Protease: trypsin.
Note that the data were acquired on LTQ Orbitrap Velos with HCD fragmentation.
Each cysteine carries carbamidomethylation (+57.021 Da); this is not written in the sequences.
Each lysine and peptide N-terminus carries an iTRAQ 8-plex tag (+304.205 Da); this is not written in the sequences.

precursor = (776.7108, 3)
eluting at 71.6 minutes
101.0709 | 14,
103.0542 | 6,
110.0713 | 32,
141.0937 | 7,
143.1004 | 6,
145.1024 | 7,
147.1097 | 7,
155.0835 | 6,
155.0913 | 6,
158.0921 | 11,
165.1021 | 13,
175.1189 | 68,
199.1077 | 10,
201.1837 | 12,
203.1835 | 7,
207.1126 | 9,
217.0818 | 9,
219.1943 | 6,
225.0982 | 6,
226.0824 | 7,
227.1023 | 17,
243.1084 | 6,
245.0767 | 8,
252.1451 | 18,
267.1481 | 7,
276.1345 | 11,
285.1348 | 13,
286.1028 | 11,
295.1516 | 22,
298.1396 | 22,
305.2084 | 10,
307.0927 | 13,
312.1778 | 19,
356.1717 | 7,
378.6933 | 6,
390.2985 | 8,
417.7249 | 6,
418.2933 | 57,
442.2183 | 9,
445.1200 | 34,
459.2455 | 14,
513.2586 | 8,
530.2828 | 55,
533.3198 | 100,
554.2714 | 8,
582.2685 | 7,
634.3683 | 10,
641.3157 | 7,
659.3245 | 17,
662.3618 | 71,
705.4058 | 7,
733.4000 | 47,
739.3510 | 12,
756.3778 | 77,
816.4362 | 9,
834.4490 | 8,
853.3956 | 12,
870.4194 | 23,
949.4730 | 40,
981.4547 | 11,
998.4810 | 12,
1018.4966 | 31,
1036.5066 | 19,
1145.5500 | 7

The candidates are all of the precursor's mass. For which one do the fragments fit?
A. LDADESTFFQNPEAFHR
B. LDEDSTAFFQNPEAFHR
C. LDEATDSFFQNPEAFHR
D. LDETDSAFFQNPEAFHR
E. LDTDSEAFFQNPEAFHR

Result: C, LDEATDSFFQNPEAFHR.

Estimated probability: 99%
Peak annotations: 533.3198 -> b2; 756.3778 -> y6; 662.3618 -> b3; 175.1189 -> y1; 418.2933 -> b1; 530.2828 -> y4; 733.4000 -> b4; 949.4730 -> b6; 110.0713 -> immonium H; 1018.4966 -> b7-18; 870.4194 -> y7; 295.1516 -> y2-17; 298.1396 -> PEA internal; 1036.5066 -> b7; 312.1778 -> y2; 227.1023 -> PE internal; 659.3245 -> y5; 459.2455 -> y3; 101.0709 -> immonium Q; 285.1348 -> FH internal; 998.4810 -> y8; 739.3510 -> y6-17; 853.3956 -> y7-17; 276.1345 -> FQ internal; 981.4547 -> y8-17; 158.0921 -> y1-17; 634.3683 -> a3; 199.1077 -> PE-28 internal; 305.2084 -> intact tag; 816.4362 -> b5-18; 442.2183 -> y3-17; 217.0818 -> TD internal; 513.2586 -> y4-17; 390.2985 -> a1; 245.0767 -> DE internal; 834.4490 -> b5; 582.2685 -> PEAFH internal; 705.4058 -> a4; 641.3157 -> y5-18; 356.1717 -> AFH internal; 1145.5500 -> y9; 378.6933 -> y6^2; 243.1084 -> QN internal